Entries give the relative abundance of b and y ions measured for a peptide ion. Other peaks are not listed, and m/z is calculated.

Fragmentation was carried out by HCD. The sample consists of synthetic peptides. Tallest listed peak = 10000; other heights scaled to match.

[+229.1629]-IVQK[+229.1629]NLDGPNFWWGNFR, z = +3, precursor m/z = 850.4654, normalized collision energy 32
175.12[600] (y1) | 322.19[200] (y2) | 343.25[1100] (b1) | 442.32[500] (b2) | 464.32[500] (b4^2) | 493.25[600] (y4) | 521.34[900] (b5^2) | 570.38[300] (b3) |
577.89[900] (b6^2) | 635.40[10000] (b7^2) | 663.91[800] (b8^2) | 679.33[600] (y5) | 769.46[700] (b10^2) | 842.99[1300] (b11^2) | 865.41[500] (y6) | 936.03[500] (b12^2) |
990.51[100] (y14^2) | 1012.48[200] (y7) | 1029.07[100] (b13^2) | 1054.54[200] (y15^2) | 1104.07[700] (y16^2) | 1188.14[300] (b16^2) | 1223.57[200] (y9) | 1269.79[200] (b7) |
1280.60[2300] (y10) | 1395.62[300] (y11)

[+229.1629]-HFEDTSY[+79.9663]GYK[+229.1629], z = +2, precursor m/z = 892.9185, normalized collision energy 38
367.23[10000] (b1) | 376.28[7100] (y1) | 514.30[3601] (b2) | 539.34[1400] (y2) | 596.36[3101] (y3) | 643.34[2900] (b3) | 758.37[6699] (b4) | 839.39[1700] (y4) |
859.41[1000] (b5) | 926.42[1801] (y5) | 946.45[1000] (b6) | 1027.47[3301] (y6) | 1142.50[1500] (y7) | 1189.48[500] (b7) | 1246.50[500] (b8) | 1271.54[700] (y8) |
1418.61[2100] (y9)

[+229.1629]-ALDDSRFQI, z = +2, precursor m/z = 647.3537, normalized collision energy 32
132.10[100] (y1) | 260.16[400] (y2) | 301.21[1600] (b1) | 407.23[200] (y3) | 414.29[800] (b2) | 444.24[1899] (b6^2) | 517.78[500] (b7^2) | 529.32[3101] (b3) |
563.33[100] (y4) | 581.81[1300] (b8^2) | 644.35[10000] (b4) | 650.36[8799] (y5) | 731.38[300] (b5) | 765.39[1700] (y6) | 880.42[400] (y7) | 993.50[500] (y8)

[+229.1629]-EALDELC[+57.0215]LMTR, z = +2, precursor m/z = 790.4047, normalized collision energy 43
175.12[8101] (y1) | 276.17[1300] (y2) | 359.21[7402] (b1) | 407.21[1300] (y3) | 430.25[5000] (b2) | 520.29[1100] (y4) | 543.33[2900] (b3) | 658.36[8301] (b4) |
680.32[1200] (y5) | 787.40[10000] (b5) | 793.41[2900] (y6) | 900.49[4800] (b6) | 922.45[5698] (y7) | 1037.48[1200] (y8) | 1060.52[2600] (b7) | 1150.56[900] (y9) |
1173.60[800] (b8) | 1221.60[2200] (y10)

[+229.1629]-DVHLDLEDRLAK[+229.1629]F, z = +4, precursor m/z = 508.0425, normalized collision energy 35
166.09[600] (y1) | 291.17[4399] (b3^2) | 345.20[4900] (b1) | 347.71[400] (b4^2) | 405.22[3601] (b5^2) | 432.29[1899] (y5^2) | 441.57[200] (b9^3) | 444.27[7798] (b2) |
461.76[400] (b6^2) | 489.80[2700] (y6^2) | 523.34[800] (y2) | 526.28[200] (b7^2) | 529.30[1400] (y11^3) | 554.32[1700] (y7^2) | 562.32[500] (y12^3) | 581.32[3999] (b3) |
583.80[300] (b8^2) | 594.38[900] (y3) | 610.86[5298] (y8^2) | 668.38[10000] (y9^2) | 694.41[200] (b4) | 707.47[700] (y4) | 724.92[6602] (y10^2) | 793.45[200] (y11^2)

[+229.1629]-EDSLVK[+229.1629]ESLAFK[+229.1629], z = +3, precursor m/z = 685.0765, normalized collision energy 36
359.21[3401] (b1) | 376.28[5698] (y1) | 474.24[10000] (b2) | 523.34[6099] (y2) | 561.27[2900] (b3) | 565.84[4399] (b6^2) | 594.38[7300] (y3) | 630.37[7300] (b7^2) |
640.90[4199] (y7^2) | 673.88[6899] (b8^2) | 674.36[6602] (b4) | 690.44[2600] (y8^2) | 707.47[3201] (y4) | 730.42[6001] (b9^2) | 746.98[1700] (y9^2) | 765.94[7700] (b10^2) |
773.42[4700] (b5) | 790.49[9600] (y10^2) | 794.50[6001] (y5) | 839.48[3899] (b11^2) | 848.01[4099] (y11^2) | 923.54[3899] (y6) | 1130.68[300] (b6) | 1259.72[600] (b7) |
1280.80[1000] (y7) | 1346.76[400] (b8) | 1379.87[300] (y8) | 1459.84[600] (b9) | 1530.88[600] (b10)

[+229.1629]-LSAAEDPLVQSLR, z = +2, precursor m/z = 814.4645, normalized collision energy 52
175.12[8701] (y1) | 288.20[1500] (y2) | 343.25[6299] (b1) | 375.24[1200] (y3) | 430.29[6899] (b2) | 501.32[6401] (b3) | 503.29[800] (y4) | 572.36[5200] (b4) |
602.36[600] (y5) | 701.40[2700] (b5) | 715.45[300] (y6) | 812.50[5601] (y7) | 816.43[10000] (b6) | 913.48[500] (b7) | 1026.57[200] (b8)

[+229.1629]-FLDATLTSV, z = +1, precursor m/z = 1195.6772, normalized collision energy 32
377.24[4800] (b1) | 490.32[3401] (b2) | 605.35[10000] (b3) | 676.39[3999] (b4) | 777.43[6401] (b5) | 890.52[3799] (b6) | 991.57[2300] (b7) | 1078.60[1300] (b8)

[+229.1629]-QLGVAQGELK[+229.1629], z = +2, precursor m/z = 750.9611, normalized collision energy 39
358.23[10000] (b1) | 376.28[5000] (y1) | 471.31[3601] (b2) | 489.36[3701] (y2) | 528.33[5000] (b3) | 618.40[800] (y3) | 627.40[3999] (b4) | 675.42[3301] (y4) |
698.44[2400] (b5) | 803.48[1500] (y5) | 826.50[1400] (b6) | 874.52[2900] (y6) | 883.52[600] (b7) | 973.59[600] (y7) | 1012.56[1400] (b8) | 1030.61[1700] (y8) |
1125.65[500] (b9) | 1143.69[1500] (y9)

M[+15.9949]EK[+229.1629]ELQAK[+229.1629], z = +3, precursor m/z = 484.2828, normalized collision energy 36
224.16[100] (y2^2) | 277.09[1300] (b2) | 317.68[3701] (b3^2) | 376.28[6099] (y1) | 382.20[2500] (b4^2) | 447.31[10000] (y2) | 575.37[8198] (y3) | 587.88[1700] (y6^2) |
634.34[500] (b3) | 652.40[400] (y7^2) | 688.46[1899] (y4) | 763.39[1300] (b4) | 817.50[700] (y5) | 876.47[300] (b5)

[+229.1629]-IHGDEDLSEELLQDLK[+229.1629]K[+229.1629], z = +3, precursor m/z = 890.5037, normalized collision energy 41
326.68[1400] (b4^2) | 343.25[8301] (b1) | 376.28[7500] (y1) | 391.21[1400] (b5^2) | 423.81[5601] (y3^2) | 448.72[10000] (b6^2) | 480.31[3301] (b2) | 481.33[900] (y4^2) |
505.26[1400] (b7^2) | 537.33[1000] (b3) | 545.36[700] (y5^2) | 601.90[1000] (y6^2) | 613.30[1700] (b9^2) | 652.36[3701] (b4) | 658.44[900] (y7^2) | 677.82[1300] (b10^2) |
733.53[2100] (y2) | 781.40[1100] (b5) | 846.62[3201] (y3) | 887.54[700] (y11^2) | 896.43[6099] (b6) | 961.64[1500] (y4) | 1009.52[1500] (b7) | 1089.70[1500] (y5) |
1095.60[1400] (y15^2) | 1225.59[600] (b9) | 1354.63[1000] (b10)

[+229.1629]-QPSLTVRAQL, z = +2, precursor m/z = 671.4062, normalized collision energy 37
260.16[200] (y2) | 331.20[100] (y3) | 358.23[10000] (b1) | 455.28[200] (b2) | 487.30[400] (y4) | 506.31[1400] (b7^2) | 541.83[300] (b8^2) | 542.31[700] (b3) |
586.37[300] (y5) | 605.86[600] (b9^2) | 655.40[1200] (b4) | 687.41[400] (y6) | 756.45[1500] (b5) | 800.50[400] (y7) | 855.51[700] (b6) | 887.53[600] (y8) |
984.58[8701] (y9)